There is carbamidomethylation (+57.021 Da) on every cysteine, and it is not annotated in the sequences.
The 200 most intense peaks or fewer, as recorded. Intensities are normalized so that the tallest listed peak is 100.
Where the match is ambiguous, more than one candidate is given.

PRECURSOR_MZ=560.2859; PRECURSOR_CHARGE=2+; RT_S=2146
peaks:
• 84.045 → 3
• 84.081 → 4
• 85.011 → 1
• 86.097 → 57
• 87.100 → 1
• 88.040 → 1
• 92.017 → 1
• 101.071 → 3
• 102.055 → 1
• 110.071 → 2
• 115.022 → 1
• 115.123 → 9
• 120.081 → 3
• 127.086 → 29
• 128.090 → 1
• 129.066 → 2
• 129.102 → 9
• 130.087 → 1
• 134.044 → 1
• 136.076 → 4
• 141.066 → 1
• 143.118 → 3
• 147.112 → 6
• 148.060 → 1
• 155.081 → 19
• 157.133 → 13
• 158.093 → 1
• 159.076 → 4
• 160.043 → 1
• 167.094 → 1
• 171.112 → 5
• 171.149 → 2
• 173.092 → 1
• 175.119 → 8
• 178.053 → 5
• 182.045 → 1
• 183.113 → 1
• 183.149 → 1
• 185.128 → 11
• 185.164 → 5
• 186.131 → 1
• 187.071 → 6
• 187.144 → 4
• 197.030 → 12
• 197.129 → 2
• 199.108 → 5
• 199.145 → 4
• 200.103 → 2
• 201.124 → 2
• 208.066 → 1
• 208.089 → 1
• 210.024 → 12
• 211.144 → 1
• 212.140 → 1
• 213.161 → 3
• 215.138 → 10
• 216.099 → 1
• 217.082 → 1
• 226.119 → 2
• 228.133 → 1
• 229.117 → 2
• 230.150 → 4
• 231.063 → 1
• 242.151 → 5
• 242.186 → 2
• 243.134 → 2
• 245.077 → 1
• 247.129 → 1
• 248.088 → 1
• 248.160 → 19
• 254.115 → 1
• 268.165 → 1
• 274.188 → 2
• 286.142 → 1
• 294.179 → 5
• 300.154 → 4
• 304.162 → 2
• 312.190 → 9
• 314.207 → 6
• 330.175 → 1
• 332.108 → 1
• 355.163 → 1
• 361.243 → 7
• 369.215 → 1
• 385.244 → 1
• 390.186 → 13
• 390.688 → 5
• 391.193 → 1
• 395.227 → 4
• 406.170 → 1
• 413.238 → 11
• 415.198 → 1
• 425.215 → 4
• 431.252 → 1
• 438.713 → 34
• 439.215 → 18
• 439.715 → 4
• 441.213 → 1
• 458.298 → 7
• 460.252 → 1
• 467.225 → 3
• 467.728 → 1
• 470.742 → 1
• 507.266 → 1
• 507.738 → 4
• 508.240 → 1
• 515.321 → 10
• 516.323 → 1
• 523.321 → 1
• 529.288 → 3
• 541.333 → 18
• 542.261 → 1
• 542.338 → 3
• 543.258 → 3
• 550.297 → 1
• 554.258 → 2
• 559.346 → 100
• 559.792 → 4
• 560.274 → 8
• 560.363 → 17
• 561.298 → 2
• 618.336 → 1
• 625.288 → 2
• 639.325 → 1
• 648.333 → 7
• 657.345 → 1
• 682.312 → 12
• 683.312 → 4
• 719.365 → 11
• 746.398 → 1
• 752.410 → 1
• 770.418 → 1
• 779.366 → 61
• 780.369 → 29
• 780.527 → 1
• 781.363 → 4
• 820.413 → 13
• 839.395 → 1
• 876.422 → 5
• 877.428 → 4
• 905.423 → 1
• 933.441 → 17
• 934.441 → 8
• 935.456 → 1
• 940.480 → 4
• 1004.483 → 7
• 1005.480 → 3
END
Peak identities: y1 +R = 175.119 | y2 +V = 274.188 | y4 +EG = 460.252 | y6 +ST = 648.333 | y7 +A = 719.365 | y8 +T = 820.413 | b2 +DA = 187.071 | b3 +L = 300.154 | y1-NH3 = 158.093 | a1 = 88.040 | a2 = 159.076 | immonium E-H2O = 84.045 | immonium L/I = 86.097 | immonium E = 102.055 | immonium L/I isotope = 87.100
Likeliest peptide: DALTASTEGVR 99%
Elemental formula: C45H78N14O19 | Explained intensity: 14% | Bonds covered: 7 of 10 | Organism: Amycolatopsis mediterranei | Residues whose order the peaks leave open: D1-A2, S6-T7, E8-G9
Probable second peptide in the scan: LAGPPGAESYR (2+, m/z 559.29): b2 = 185.128 | b3 = 242.151 | y3 = 425.215 | y4 = 554.258 | y5 = 625.288 | y6 = 682.312 | y7 = 779.366 | y8 = 876.422 | y9 = 933.441 | y10 = 1004.483

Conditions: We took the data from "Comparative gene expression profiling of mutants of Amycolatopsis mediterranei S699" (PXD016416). Taxonomy: Amycolatopsis mediterranei S699. Experimental condition: material: cells. For digestion, trypsin was used. Instrument used: Q Exactive.